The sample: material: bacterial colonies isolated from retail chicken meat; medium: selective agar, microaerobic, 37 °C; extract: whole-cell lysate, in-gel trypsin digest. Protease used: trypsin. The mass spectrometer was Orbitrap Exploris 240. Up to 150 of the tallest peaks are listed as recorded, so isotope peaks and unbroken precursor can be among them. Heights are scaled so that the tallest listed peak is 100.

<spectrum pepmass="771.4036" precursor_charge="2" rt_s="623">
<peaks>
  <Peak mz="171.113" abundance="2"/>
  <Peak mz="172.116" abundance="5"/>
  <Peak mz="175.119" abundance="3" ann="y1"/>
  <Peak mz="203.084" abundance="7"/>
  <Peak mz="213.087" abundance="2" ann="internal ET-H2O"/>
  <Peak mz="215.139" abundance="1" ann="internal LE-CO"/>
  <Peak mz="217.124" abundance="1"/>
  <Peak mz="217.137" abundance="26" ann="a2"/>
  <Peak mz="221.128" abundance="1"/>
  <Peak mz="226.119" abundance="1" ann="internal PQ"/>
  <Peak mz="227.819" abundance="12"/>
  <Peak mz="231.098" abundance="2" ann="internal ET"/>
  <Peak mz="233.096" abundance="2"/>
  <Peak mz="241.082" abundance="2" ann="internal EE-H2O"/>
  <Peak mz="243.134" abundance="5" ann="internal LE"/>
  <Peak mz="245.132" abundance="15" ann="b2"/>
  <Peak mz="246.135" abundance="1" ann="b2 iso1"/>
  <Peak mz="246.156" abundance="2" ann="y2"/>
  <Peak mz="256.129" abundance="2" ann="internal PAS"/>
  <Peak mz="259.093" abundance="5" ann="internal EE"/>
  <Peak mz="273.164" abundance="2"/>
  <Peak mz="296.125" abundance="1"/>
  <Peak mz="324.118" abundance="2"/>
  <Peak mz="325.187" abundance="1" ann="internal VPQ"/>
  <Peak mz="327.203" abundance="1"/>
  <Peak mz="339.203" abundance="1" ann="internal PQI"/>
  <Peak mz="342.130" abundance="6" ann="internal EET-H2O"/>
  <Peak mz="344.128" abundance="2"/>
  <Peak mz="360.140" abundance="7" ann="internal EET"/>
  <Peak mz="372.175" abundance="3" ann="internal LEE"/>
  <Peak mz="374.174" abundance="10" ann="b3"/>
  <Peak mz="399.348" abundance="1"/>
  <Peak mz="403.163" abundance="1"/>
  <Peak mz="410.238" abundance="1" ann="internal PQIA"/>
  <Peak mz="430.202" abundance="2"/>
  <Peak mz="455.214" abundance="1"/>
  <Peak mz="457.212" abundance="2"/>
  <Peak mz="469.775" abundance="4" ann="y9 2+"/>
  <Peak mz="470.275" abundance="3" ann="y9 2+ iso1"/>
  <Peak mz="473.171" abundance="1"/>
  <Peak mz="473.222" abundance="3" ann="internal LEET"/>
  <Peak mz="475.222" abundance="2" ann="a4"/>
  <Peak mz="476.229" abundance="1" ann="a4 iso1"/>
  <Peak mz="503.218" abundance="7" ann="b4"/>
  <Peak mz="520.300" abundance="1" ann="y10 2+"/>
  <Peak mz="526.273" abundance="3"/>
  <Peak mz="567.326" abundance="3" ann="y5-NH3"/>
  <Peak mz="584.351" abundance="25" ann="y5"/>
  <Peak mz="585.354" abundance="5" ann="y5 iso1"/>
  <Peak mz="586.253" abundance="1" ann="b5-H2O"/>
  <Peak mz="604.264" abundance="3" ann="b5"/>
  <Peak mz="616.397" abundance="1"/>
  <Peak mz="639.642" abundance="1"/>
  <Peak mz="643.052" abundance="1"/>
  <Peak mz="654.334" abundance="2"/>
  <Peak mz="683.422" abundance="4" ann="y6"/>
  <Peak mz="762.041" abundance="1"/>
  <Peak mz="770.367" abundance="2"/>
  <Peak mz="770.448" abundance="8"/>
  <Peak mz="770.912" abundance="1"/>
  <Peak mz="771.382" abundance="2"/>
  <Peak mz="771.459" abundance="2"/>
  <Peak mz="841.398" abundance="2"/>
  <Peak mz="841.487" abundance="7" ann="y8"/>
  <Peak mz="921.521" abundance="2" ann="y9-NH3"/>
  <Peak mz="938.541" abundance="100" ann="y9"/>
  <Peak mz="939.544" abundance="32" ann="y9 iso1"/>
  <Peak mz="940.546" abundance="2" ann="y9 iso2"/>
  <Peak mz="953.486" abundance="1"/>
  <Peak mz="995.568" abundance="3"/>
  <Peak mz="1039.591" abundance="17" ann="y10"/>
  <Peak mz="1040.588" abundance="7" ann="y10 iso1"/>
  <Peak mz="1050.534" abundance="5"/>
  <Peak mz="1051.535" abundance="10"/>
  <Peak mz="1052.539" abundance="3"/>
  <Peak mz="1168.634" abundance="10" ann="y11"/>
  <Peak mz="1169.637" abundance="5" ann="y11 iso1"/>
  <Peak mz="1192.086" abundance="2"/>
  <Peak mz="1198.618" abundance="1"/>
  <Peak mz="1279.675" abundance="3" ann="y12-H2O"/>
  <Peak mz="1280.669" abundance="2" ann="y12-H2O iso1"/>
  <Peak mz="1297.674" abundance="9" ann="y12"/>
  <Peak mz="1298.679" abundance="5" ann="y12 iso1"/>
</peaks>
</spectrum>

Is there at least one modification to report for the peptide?
No, there is none to report.

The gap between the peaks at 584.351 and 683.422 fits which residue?
The spacing of 99.071 matches valine (V), whose residue mass is 99.068.

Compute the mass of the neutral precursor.
In daltons, 1540.793, from (m/z − 1.00728) × 2.

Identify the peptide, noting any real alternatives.
MLEETPASVPQIAR
Est. probability: 0.99
Lower-ranked matches: none

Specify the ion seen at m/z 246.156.
That's y2 at m/z 246.156, in other words the last 2 residues (AR), charge 1+.

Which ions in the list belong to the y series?
y1, y2, y5, y6, y8, y9, y10, y11 and y12.

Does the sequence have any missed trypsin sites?
Count: 0.